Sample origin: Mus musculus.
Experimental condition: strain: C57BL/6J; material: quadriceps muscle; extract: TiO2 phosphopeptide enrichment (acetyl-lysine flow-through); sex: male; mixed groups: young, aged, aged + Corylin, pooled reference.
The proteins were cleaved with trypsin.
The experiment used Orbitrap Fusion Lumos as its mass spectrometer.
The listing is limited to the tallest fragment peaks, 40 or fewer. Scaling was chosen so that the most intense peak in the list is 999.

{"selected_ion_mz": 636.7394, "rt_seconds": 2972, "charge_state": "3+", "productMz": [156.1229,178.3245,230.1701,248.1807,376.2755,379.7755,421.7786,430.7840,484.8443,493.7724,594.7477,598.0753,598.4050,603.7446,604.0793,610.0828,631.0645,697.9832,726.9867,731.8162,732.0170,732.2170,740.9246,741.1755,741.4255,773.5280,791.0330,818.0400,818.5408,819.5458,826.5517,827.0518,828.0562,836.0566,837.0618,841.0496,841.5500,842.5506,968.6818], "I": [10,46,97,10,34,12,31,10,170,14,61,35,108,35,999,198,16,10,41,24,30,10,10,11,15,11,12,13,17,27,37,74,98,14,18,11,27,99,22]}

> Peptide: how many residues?
Its length is 10 residues.

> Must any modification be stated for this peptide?
Yes. Mods: a TMT 6/10/11-plex tag on the N-terminus, a TMT 6/10/11-plex tag on K3, phosphorylation on S4 and a TMT 6/10/11-plex tag on K10.

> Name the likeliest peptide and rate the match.
(+229.16)-SVK(+229.16)S(+79.97)PLLIRK(+229.16) [99%]

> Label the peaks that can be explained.
  230.1701 tag ion
  376.2755 y1
  379.7755 y4 2+
  421.7786 b4-H3PO4 2+
  484.8443 y6 2+
  604.0793 p-H3PO4 3+
  631.0645 p-NH3 3+
  697.9832 y8-H3PO4 2+
  773.5280 b3
  842.5506 b4-H3PO4
  968.6818 y6

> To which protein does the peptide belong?
Titin (Ttn, A2ASS6), residues 319 to 328.

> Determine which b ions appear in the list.
b3.